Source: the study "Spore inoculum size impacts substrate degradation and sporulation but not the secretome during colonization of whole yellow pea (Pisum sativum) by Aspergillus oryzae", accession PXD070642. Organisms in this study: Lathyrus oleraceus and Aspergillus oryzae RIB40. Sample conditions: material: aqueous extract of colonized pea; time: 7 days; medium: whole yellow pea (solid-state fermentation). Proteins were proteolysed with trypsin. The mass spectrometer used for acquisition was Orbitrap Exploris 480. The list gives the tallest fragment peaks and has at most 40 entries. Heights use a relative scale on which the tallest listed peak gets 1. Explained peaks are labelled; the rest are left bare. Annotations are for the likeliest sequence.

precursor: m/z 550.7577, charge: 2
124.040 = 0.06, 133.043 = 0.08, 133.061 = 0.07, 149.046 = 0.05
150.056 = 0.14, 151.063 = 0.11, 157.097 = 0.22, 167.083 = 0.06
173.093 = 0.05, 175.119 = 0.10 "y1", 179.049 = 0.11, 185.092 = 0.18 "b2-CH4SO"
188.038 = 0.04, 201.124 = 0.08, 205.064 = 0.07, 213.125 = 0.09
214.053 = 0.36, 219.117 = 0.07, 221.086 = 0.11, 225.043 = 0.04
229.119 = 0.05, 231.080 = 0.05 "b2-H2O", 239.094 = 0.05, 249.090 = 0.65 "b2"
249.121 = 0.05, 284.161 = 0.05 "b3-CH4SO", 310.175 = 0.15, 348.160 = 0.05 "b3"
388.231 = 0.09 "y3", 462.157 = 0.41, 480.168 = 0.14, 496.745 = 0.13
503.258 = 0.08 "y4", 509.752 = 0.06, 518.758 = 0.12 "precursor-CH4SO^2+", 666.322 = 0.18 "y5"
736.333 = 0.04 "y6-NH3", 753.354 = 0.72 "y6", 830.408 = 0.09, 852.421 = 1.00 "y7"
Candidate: TM[Oxidation]VSYDNVR 99%
Precursor mass error: +3.7 ppm | Matched intensity: 53% | Backbone bonds with an ion: 6 of 8 | Protein: chitinase (AO090003000680, Q2UKT7) | Location: 372-380 | Organism: Aspergillus oryzae